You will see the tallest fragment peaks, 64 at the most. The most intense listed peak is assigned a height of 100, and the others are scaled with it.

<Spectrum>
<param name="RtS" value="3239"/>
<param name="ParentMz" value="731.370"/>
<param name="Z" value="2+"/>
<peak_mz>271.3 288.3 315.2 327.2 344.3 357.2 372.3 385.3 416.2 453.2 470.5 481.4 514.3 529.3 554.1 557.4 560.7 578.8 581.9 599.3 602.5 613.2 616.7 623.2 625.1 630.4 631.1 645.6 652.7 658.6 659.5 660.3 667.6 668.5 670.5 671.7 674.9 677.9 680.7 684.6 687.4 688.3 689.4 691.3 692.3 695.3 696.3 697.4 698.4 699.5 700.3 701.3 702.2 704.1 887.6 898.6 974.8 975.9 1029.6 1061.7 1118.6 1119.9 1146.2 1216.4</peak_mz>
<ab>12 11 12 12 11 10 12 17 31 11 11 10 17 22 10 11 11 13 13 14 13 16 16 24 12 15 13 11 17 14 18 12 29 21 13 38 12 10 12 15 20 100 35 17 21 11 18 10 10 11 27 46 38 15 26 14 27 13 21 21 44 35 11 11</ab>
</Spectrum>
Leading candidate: SNAAGSSTQEIAVAR
Estimated confidence: 0.99
Other possibilities: -
Modified residues: none | Intensity explained: 29% | Bond coverage: 9 of 14 | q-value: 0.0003 | Order taken from the database: T8-Q9, A12-R15
Annotation: 327.2 b4-NH3 or y3-H2O, 344.3 b4, 416.2 y4, 529.3 y5, 631.1 y13^2+, 658.6 y6, 688.3 y14^2+, 887.6 y8, 974.8 y9, 975.9 y9 13C, 1029.6 b11-NH3, 1061.7 y10, 1118.6 y11

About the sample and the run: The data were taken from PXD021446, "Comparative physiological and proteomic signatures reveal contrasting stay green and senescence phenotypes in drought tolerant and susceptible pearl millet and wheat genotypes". The study's record names Triticum aestivum and [Pennisetum] glaucum subsp. monodii. SDS/phenol protein extraction, SDS-PAGE pre-fractionation, in-gel trypsin digestion; 1 µg peptides on EASY-Spray C18 50 cm column, 90 min gradient, nESI-MS/MS on LTQ Orbitrap Elite, top-20 CID data-dependent acquisition; NSAF label-free quantification. Recorded for this sample: extract: total protein, SDS-PAGE pre-fractionated, in-gel tryptic digest. The proteins underwent trypsin digestion. How were the spectra acquired? On LTQ Orbitrap Elite, using CID. Fragments were measured at unit resolution, so match them within 0.5 m/z.